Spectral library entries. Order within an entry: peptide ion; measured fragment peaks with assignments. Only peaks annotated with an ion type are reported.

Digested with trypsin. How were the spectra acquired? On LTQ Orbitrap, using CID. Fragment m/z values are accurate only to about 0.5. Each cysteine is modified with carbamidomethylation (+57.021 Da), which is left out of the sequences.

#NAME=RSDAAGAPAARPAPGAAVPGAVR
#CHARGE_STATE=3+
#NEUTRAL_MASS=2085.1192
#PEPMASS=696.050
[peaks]
359.20 (20) "b_3+";
360.30 (4) "b_3+ M+1";
499.37 (14) "y_5+";
512.77 (13) "b_11++";
629.44 (11) "b_7+";
630.52 (3) "b_7+ M+1";
669.54 (3) "y_7+";
674.05 (4) "b_15++";
729.55 (7) "y_16++";
745.05 (11) "b_17++";
780.56 (12) "y_9-NH3+ or b_9-NH3+";
793.70 (7) "y_18++";
794.83 (33) "b_18++";
829.16 (6) "y_19++";
864.81 (100) "y_20++";
868.39 (4) "b_10+";
894.57 (12) "y_10+";
895.56 (5) "y_10+ M+1";
907.15 (14) "b_21++";
922.40 (12) "y_21++";
965.78 (18) "y_22++";
1007.54 (6) "b_11-NH3+";
1062.67 (25) "y_12+";
1063.67 (12) "y_12+ M+1"
Chance of being right: 0.99

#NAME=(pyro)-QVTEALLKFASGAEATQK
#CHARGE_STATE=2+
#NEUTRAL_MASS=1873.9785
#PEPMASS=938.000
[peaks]
441.31 (9) "b_4+";
494.43 (11) "b_5-H2O+";
512.18 (38) "b_5+";
558.28 (12) "y_5-H2O+";
569.40 (15) "y_11++";
625.32 (100) "b_6+";
704.53 (16) "y_7+";
717.86 (14) "y_14++";
738.54 (45) "b_7+";
773.50 (20) "y_8-H2O+ or y_15-H2O++";
791.47 (39) "y_8+";
862.66 (62) "y_9+";
1009.53 (77) "y_10+";
1013.59 (20) "b_9+";
1084.79 (9) "b_10+";
1119.67 (18) "y_11-H2O+";
1120.85 (15) "y_11-H2O+ M+1";
1137.35 (48) "y_11+";
1250.67 (13) "y_12+";
1364.01 (22) "y_13+"
Chance of being right: 0.99

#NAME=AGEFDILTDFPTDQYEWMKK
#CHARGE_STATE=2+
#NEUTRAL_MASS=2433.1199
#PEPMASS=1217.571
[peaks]
520.37 (6) "b_5+";
633.29 (11) "b_6+";
721.46 (19) "y_5+";
737.15 (16) "y_11++";
746.44 (18) "b_7+";
944.66 (14) "b_9-H2O+";
962.58 (24) "b_9+";
963.49 (10) "b_9+ M+1";
995.50 (16) "y_7-NH3+";
1012.63 (21) "y_7+";
1089.26 (8) "y_17++";
1091.42 (18) "b_10-H2O+";
1092.46 (9) "b_10-H2O+ M+1";
1109.76 (8) "b_10+";
1325.64 (75) "y_10+";
1326.73 (31) "y_10+ M+1";
1422.57 (12) "b_13+";
1472.58 (100) "y_11+";
1473.42 (23) "y_11+ M+1";
1587.76 (17) "y_12+";
1688.68 (47) "y_13+";
1689.82 (33) "y_13+ M+1";
1801.80 (29) "y_14+";
1802.65 (7) "y_14+ M+1"
Chance of being right: 0.99